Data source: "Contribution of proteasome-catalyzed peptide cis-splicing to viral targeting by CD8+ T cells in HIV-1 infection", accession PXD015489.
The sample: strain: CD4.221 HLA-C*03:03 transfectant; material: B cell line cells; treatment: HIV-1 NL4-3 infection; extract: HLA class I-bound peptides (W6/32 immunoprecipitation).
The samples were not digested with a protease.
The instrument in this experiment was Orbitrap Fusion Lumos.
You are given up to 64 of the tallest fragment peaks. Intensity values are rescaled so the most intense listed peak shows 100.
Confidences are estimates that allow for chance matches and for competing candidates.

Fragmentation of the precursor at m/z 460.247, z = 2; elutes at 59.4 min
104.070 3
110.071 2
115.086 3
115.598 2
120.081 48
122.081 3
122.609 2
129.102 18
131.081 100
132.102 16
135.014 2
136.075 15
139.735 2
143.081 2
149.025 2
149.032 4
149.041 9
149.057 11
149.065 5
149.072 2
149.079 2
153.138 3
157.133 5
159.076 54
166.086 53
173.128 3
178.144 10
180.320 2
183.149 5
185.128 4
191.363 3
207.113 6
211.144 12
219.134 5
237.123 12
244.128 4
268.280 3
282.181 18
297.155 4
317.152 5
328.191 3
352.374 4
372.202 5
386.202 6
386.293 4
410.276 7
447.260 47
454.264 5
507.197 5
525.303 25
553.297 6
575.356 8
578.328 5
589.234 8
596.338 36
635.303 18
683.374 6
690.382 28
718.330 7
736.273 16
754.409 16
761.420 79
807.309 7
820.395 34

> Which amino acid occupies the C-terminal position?
The residue is phenylalanine (F).

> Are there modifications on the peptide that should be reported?
Negative.

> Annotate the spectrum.
166.086 y1
237.123 y2
447.260 y4
575.356 y5
690.382 y6
761.420 y7
159.076 b2
683.374 b7
754.409 b8
131.081 a2
115.086 int(AA-CO)
143.081 int(AA)
157.133 int(LA-CO)
183.149 int(PL-CO)
185.128 int(LA)
211.144 int(PL)
244.128 int(DK)
282.181 int(PLA)
386.202 int(AADK)
410.276 int(KPLA)
454.264 int(DKPL)
120.081 imm F

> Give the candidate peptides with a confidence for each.
SAADKPLAF 99%

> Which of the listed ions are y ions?
y1, y2, y4, y5, y6 and y7.

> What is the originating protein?
Leucine zipper putative tumor suppressor 2 (LZTS2, Q9BRK4), residues 197 to 205.

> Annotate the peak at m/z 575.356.
You are looking at y5 at m/z 575.356, which corresponds to the last 5 residues (KPLAF), charge 1+.

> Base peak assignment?
m/z 131.081 = a2; the first 2 residues (SA), charge 1+, minus CO.